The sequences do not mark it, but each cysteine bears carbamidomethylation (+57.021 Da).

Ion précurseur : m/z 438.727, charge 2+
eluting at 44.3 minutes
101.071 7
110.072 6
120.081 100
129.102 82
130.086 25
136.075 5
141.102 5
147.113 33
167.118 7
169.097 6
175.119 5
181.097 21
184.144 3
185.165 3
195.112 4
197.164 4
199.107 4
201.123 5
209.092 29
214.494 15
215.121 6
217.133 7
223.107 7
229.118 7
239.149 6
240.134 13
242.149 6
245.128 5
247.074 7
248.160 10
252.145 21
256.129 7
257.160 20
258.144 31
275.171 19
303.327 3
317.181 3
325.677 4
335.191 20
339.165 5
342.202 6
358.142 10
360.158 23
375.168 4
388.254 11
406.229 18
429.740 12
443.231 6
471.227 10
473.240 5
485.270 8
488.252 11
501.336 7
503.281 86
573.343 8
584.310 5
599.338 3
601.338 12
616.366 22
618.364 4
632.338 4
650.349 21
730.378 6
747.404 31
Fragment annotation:
imm. F: 120.081
y1-H2O: 129.102
y1-NH3: 130.086
int. PA-CO: 141.102
y1: 147.113
int. PA: 169.097
a2: 199.107
b2-H2O: 209.092
int. PF-CO: 217.133
int. PF: 245.128
y2: 248.160
y5^2: 252.145
int. PAS: 256.129
y3-H2O: 317.181
y6^2: 325.677
y3: 335.191
y4: 406.229
a4: 443.231
b4: 471.227
y5-H2O: 485.270
y5: 503.281
y6-H2O: 632.338
y6: 650.349
y7-NH3: 730.378
y7: 747.404
ID: EPFPASTK
Chance of being right: 99%
Molecular formula: C40H61N9O13 | Monoisotopic mass: 875.4389 Da | Explained intensity: 60% | Bond coverage: 7 of 7 | Precursor neutral mass: 875.439 Da | Stretches of unproven order: none

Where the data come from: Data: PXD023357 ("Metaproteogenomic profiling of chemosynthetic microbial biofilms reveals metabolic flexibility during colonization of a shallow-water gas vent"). The sample: organism: microbial mat metagenome (Epsilon- and Gammaproteobacteria); material: filamentous microbial biofilm; setting: shallow-water marine gas vent, about 3 m depth; extract: total protein, Laemmli buffer and urea, in-gel trypsin digest; method: label-free nanoLC-MS/MS, C18, Q Exactive HF, data-dependent acquisition. The digesting enzyme was trypsin.